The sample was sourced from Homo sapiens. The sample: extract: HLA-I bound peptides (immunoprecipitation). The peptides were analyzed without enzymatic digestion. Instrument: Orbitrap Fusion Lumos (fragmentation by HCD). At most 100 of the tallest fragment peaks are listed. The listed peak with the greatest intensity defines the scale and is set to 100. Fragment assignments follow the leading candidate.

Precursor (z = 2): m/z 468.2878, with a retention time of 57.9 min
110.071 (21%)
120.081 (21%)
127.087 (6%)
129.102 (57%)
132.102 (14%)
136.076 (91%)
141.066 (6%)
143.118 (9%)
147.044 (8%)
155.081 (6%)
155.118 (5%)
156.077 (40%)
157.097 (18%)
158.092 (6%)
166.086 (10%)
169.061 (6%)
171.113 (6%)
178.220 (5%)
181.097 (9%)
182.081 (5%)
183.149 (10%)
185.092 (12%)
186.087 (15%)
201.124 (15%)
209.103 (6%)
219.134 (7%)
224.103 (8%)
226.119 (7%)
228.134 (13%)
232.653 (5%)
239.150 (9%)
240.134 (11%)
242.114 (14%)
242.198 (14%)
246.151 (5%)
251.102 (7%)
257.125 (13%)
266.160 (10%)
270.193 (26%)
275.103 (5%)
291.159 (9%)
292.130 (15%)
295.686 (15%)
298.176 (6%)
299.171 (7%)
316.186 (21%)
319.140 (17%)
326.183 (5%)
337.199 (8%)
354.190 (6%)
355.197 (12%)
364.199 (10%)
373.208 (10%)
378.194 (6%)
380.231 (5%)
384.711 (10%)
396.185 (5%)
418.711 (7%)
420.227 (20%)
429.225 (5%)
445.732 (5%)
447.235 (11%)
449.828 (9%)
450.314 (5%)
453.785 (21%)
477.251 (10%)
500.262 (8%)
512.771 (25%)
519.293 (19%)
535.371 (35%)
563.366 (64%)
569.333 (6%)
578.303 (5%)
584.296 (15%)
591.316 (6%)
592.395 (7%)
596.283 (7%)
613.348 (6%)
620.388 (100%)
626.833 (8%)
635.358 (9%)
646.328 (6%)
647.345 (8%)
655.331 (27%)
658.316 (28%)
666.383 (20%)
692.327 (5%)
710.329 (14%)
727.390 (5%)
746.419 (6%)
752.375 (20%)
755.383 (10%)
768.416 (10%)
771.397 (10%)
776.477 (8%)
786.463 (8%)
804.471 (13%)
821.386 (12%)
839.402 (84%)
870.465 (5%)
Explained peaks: {"132.102": "y1", "219.134": "y2", "316.186": "y3", "373.208": "y4", "569.333": "y6", "666.383": "y7", "270.193": "b2", "232.653": "b4++", "563.366": "b5", "620.388": "b6", "804.471": "b8", "201.124": "y2-H2O", "298.176": "y3-H2O", "355.197": "y4-H2O", "786.463": "b8-H2O", "242.198": "a2", "535.371": "a5", "592.395": "a6", "776.477": "a8", "224.103": "internal-GPS-H2O", "242.114": "internal-GPS"}
Possible identities:
1. RIPPVGPSI: 0.99
Modified residues: none
Calculated mass: 934.5600 Da
Bond coverage: 7 of 8
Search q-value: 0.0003
From protein: Arrestin domain-containing protein 2 (ARRDC2, Q8TBH0)
Precursor neutral mass: 934.561 Da